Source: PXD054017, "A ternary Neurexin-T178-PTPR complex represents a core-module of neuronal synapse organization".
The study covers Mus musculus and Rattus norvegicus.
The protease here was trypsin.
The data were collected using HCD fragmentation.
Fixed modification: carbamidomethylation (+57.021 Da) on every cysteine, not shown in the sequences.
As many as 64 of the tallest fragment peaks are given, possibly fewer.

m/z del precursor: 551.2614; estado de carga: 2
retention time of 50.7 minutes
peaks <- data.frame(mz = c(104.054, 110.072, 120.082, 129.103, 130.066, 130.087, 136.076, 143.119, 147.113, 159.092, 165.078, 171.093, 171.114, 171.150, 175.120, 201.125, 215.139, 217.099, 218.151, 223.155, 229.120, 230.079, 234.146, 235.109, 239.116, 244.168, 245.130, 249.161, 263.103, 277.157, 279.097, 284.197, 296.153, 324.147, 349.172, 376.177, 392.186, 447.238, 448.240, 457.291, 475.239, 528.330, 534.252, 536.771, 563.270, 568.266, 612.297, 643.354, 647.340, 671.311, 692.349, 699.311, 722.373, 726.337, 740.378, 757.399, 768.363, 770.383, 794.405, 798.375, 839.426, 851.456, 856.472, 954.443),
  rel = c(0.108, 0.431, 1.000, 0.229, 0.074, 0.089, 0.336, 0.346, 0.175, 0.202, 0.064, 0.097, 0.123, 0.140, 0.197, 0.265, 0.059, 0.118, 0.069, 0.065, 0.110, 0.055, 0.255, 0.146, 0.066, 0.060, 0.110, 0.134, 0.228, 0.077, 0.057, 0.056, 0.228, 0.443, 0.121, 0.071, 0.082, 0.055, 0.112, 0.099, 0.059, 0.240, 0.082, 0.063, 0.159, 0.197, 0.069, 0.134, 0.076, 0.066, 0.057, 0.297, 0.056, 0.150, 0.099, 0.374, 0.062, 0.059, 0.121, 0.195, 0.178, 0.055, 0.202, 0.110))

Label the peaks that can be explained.
147.113 y1 +K
234.146 y2 +S
349.172 y3 +D
448.240 y4 +V
563.270 y5 +D
726.337 y6 +Y
839.426 y7 +L
954.443 y8 +D
263.103 b2 +FD
129.103 y1-H2O
130.087 y1-NH3
235.109 a2
392.186 internal-DLY
120.082 Imm-F
136.076 Imm-Y

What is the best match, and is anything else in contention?
FDLYDVDSK
ID confidence: 0.99
Looks chimeric with: HWPFMVVNDAGRPK (3+), giving y2 244.168, b2 324.147, y4 457.291, y5 528.330, b4 568.266, y6 643.354, b5 699.311, y7 757.399, b6 798.375, y8 856.472